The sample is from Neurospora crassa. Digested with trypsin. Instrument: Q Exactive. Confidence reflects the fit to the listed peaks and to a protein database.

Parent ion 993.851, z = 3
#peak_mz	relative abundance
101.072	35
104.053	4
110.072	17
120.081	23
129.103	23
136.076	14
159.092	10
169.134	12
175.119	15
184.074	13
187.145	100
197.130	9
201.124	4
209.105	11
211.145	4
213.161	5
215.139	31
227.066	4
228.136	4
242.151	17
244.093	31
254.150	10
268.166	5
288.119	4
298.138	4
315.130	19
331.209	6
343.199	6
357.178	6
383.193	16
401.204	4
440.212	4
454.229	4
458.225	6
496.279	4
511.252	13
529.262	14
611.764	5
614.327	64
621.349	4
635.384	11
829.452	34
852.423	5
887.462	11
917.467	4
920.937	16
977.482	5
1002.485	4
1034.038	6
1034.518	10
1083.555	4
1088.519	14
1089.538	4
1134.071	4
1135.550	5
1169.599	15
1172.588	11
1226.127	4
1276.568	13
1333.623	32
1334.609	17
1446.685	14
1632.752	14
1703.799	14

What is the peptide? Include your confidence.
TLQDAIATVLLHAWLGGMGSDSKPGEVGR
Match confidence: very high

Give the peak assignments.
101.072 is imm(Q), 104.053 is imm(M), 110.072 is imm(H), 159.092 is imm(W), 175.119 is y1, 187.145 is a2, 197.130 is b2-18, 201.124 is internal TV, 209.105 is internal HA, 213.161 is internal VL, 215.139 is b2, 228.136 is internal LGG, 242.151 is internal LQ, 244.093 is internal QD, 315.130 is internal QDA, 331.209 is y3, 343.199 is b3, 357.178 is internal LQD, 383.193 is internal PGEV, 440.212 is b4-18, 458.225 is b4, 511.252 is b5-18, 529.262 is b5, 614.327 is y6, 829.452 is y8, 852.423 is y17^2, 920.937 is y18^2, 977.482 is y19^2, 1034.038 is y20^2, 1083.555 is y21^2, 1088.519 is y11, 1134.071 is y22^2, 1169.599 is y23^2, 1226.127 is y24^2, 1333.623 is y14, 1446.685 is y15, 1632.752 is y16, 1703.799 is y17

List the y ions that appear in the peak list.
y1, y3, y6, y8, y11, y14, y15, y16, y17, y18, y19, y20, y21, y22, y23 and y24.

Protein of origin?
Recombination hotspot-binding protein (tsn, Q1K6Z0), residues 97 to 125.

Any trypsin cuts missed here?
Missed cleavages: none.

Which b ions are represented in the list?
b2, b3, b4 and b5.